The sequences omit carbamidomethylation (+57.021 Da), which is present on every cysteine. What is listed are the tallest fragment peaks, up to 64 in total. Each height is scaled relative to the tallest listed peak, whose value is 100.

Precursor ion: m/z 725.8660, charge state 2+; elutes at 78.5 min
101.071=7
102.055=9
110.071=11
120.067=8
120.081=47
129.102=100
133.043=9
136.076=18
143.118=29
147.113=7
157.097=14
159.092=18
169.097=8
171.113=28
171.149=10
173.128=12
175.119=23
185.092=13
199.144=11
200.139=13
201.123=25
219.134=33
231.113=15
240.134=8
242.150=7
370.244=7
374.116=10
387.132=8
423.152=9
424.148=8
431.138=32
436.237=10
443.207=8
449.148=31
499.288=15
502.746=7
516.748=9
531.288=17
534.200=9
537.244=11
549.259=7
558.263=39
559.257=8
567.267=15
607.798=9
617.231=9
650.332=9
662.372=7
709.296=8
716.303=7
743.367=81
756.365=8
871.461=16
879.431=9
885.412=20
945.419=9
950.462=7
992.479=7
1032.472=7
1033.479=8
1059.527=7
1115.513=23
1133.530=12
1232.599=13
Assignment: GLAKEPCEFTVVT (0.99)
Mods: only the fixed ones
Chemical formula: C64H103N15O21S
Theoretical neutral mass: 1449.7174 Da
Precursor mass error: +0.1 ppm
Share of listed intensity explained: 40%
Bond coverage: 10 of 12
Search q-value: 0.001
Protein: Calponin-homology (CH) domain-containing protein (NEMVEDRAFT_v1g239614, A7RNL3)
Position in protein: 2074-2086
Organism: Nematostella vectensis
Observed mass: 1449.717 Da
Termini: one end was not made by the enzyme
Stretches of unproven order: G1-L2, P6-C7
Peak assignments: 102.055 is y(1)-H2O | 120.067 is y(1) | 120.081 is imm(F) | 133.043 is imm(C(cam)) | 143.118 is a(2) | 171.113 is b(2) | 201.123 is y(2)-H2O | 219.134 is y(2) | 242.150 is b(3) | 370.244 is b(4) | 387.132 is int(EPC) | 443.207 is b(8) 2+ | 499.288 is b(5) | 516.748 is b(9) 2+ | 534.200 is int(PCEF) | 558.263 is b(10)-H2O 2+ | 567.267 is b(10) 2+ | 607.798 is b(11)-H2O 2+ | 756.365 is b(7) | 885.412 is b(8) | 1032.472 is b(9) | 1033.479 is b(9) M+1 | 1115.513 is b(10)-H2O | 1133.530 is b(10) | 1232.599 is b(11)

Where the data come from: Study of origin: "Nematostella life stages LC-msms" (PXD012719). The material is from Nematostella vectensis. Enzymatic digestion was performed using trypsin. The mass spectrometer used was Q Exactive, with HCD as the fragmentation method.